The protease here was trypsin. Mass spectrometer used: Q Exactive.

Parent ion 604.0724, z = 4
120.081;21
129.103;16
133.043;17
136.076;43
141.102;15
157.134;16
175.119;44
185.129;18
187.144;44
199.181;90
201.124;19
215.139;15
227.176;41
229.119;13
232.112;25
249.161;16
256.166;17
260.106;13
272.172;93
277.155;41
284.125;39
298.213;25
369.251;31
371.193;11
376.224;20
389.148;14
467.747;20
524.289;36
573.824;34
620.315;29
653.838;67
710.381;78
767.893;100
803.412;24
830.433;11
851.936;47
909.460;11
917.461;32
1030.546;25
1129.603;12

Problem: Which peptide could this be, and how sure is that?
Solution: IIAAIDNPADIC(cam)VISARPYGQR
Reliability: 99%

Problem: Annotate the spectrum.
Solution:
133.04  Imm-C(cam)
136.08  Imm-Y
157.13  int IA-28
175.12  y(1)
185.13  int IA
199.18  a(2)
201.12  int IS
227.18  b(2)
229.12  int ID
232.11  int C(cam)V-28
256.17  int IAA
260.11  int C(cam)V
284.13  int PAD
298.21  b(3)
369.25  b(4)
371.19  int AAID
389.15  int DIC(cam)
467.75  y(8)^2
524.29  y(9)^2
573.82  y(10)^2
620.32  y(5)
653.84  y(11)^2
710.38  y(12)^2
767.89  y(13)^2
803.41  y(14)^2
830.43  y(7)-17
851.94  y(15)^2
917.46  y(8)-17
1030.55  y(9)-17
1129.60  y(10)-17

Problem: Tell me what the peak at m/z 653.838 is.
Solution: m/z 653.838 is due to y(11)^2, that is, the last 11 residues (CVISARPYGQR), charge 2+.